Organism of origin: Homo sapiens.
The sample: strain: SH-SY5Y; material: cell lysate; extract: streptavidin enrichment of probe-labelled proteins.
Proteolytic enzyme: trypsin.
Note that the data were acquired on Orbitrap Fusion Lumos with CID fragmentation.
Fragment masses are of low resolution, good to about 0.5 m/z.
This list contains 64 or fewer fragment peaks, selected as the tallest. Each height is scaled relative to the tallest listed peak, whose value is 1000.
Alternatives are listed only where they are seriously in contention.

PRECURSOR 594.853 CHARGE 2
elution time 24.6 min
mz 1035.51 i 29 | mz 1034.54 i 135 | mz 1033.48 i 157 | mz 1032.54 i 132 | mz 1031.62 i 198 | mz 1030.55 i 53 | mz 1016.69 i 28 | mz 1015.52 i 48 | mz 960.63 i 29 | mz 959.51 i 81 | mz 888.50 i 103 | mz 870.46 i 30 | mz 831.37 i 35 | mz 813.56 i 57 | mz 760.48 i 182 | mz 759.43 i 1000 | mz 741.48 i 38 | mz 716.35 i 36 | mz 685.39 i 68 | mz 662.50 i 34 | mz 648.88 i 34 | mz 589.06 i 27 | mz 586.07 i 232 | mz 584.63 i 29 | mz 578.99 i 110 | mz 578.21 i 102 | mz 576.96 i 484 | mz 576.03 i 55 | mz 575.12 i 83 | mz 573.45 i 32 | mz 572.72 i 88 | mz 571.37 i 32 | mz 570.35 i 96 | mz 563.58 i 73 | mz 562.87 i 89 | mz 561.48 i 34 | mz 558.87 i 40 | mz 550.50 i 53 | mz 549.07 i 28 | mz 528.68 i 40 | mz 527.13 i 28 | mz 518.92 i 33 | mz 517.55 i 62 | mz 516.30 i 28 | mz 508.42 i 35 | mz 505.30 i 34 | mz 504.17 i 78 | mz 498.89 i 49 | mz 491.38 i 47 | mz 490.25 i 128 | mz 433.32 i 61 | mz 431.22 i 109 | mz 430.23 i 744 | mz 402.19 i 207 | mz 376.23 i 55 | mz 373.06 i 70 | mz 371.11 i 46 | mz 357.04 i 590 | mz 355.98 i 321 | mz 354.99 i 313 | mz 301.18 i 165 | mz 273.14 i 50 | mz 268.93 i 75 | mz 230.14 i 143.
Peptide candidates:
1) [TMT6plex]-AEPATGGK[TMT6plex] 98%
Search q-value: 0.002 | From protein: G protein-regulated inducer of neurite outgrowth 1 (GPRIN1, Q7Z2K8) | Observed mass: 1187.691 Da
Matched peaks: 273.14 a1, 301.18 b1, 376.23 y1, 402.19 a2, 430.23 b2, 431.22 b2 isotope, 433.32 y2, 490.25 y3, 491.38 y3 isotope, 570.35 a4, 586.07 precursor-18^2+, 662.50 y5, 741.48 y6-18, 759.43 y6, 760.48 y6 isotope, 813.56 b7, 870.46 y7-18, 888.50 y7